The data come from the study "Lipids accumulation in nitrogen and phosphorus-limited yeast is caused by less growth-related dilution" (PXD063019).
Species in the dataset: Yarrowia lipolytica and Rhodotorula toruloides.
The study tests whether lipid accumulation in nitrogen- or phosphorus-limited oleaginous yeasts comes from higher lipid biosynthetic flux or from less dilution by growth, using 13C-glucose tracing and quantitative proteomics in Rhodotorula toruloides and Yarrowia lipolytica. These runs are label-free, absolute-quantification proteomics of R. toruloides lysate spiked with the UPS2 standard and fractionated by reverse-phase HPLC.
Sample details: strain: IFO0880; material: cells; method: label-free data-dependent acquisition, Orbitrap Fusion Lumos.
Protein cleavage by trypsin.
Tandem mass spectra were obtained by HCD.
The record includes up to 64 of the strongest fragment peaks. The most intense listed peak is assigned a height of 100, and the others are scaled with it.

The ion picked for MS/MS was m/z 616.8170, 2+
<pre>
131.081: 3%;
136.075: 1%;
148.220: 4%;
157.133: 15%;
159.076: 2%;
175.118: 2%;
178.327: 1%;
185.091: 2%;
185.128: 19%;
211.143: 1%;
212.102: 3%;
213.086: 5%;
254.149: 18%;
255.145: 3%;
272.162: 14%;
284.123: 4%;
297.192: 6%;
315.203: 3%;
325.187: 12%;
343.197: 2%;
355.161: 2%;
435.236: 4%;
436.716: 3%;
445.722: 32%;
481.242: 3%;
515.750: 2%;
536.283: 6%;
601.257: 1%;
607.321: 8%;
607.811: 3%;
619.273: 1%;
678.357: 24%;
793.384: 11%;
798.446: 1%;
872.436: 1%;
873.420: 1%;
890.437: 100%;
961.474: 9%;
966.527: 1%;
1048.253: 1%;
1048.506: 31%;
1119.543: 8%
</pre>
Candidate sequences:
- LASAPDAATYPR: secure, 99%
Calculated mass: 1231.6197 Da
Precursor error: -0.2 ppm
Explained intensity: 91%
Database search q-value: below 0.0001
Cleavage: one end was not made by the enzyme
Residues whose order the peaks leave open: Y10-P11
Fragment matches:
<pre>
131.081: 3% int AS-CO;
136.075: 1% imm(Y);
148.220: 4% unknown;
157.133: 15% a2;
159.076: 2% int AS;
175.118: 2% y1;
178.327: 1% unknown;
185.091: 2% int PD-CO;
185.128: 19% b2;
211.143: 1% unknown;
212.102: 3% unknown;
213.086: 5% int PD;
254.149: 18% b3-H2O;
255.145: 3% y2-NH3;
272.162: 14% b3;
284.123: 4% int APD;
297.192: 6% unknown;
315.203: 3% a4;
325.187: 12% b4-H2O;
343.197: 2% b4;
355.161: 2% int APDA;
435.236: 4% y3;
436.716: 3% y8-H2O^2;
445.722: 32% y8^2;
481.242: 3% y9^2;
515.750: 2% y10-H2O^2;
536.283: 6% y4;
601.257: 1% unknown;
607.321: 8% y5;
607.811: 3% p-H2O^2;
619.273: 1% int PDAATY;
678.357: 24% y6;
793.384: 11% y7;
798.446: 1% unknown;
872.436: 1% unknown;
873.420: 1% unknown;
890.437: 100% y8;
961.474: 9% unknown;
966.527: 1% unknown;
1048.253: 1% unknown;
1048.506: 31% y10;
1119.543: 8% y11
</pre>